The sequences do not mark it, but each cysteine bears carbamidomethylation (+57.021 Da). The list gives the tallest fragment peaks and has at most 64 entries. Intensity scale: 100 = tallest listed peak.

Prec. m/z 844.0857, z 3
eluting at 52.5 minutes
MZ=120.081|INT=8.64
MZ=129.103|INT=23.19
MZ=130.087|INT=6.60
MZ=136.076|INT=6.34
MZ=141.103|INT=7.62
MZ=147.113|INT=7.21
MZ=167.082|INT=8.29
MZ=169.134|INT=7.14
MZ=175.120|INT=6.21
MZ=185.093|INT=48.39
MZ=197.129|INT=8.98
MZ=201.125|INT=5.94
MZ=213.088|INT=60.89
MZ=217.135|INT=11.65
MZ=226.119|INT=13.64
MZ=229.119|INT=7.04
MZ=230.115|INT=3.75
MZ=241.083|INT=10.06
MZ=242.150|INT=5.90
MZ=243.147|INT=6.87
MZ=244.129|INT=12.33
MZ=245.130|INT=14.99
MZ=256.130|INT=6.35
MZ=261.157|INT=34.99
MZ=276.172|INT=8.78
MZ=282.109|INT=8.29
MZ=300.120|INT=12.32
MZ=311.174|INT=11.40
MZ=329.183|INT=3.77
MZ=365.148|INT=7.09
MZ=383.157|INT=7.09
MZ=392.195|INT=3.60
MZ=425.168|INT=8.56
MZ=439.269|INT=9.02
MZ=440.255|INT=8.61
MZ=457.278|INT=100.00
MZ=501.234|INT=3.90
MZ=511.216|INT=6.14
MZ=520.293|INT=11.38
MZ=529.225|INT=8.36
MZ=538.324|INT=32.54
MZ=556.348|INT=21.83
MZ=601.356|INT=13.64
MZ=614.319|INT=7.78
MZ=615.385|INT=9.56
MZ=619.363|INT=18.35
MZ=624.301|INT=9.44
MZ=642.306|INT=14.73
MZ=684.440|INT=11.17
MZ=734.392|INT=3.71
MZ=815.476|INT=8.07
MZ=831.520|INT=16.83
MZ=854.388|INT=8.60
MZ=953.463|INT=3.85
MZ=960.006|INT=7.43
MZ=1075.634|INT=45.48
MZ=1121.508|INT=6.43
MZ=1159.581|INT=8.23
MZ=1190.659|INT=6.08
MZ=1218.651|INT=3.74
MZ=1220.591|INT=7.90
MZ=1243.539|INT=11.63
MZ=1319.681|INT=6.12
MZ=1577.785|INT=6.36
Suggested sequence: PDPDSTGALVEEEDPFFKVPVNK (confidence 99%)
PTMs: none
Calculated mass: 2529.2275 Da
Precursor mass error: +3.1 ppm
Intensity explained: 77%
Backbone bonds with an ion: 12 of 22
Protein's organism: Homo sapiens
Identified fragments:
  457.278 y4
  213.088 b2
  185.093 a2
  1075.634 y9
  261.157 y2
  538.324 y9^2
  129.103 y1-H2O
  556.348 y5
  619.363 internal-PFFKV
  831.520 y7
  245.130 internal-PF
  244.129 y2-NH3
  300.120 internal-PDS
  217.135 internal-PF-CO
  311.174 internal-PVN
  520.293 internal-PFFK
  684.440 y6
  439.269 y4-H2O
  197.129 internal-VP
  276.172 internal-FK
  120.081 immonium F
  440.255 y4-NH3
  854.388 b9
  425.168 b4
  529.225 internal-PDSTGA
  282.109 internal-PDS-H2O
  1159.581 y21^2
  147.113 y1
  169.134 internal-VP-CO
  229.119 internal-VE
  243.147 y2-H2O
  130.087 y1-NH3
  1577.785 y13
  1190.659 y10
  201.125 internal-VE-CO
  242.150 internal-GAL
  953.463 b10
  230.115 internal-TGA
  392.195 internal-PFF

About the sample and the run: The analysed material came from Homo sapiens. Fragmentation method: HCD.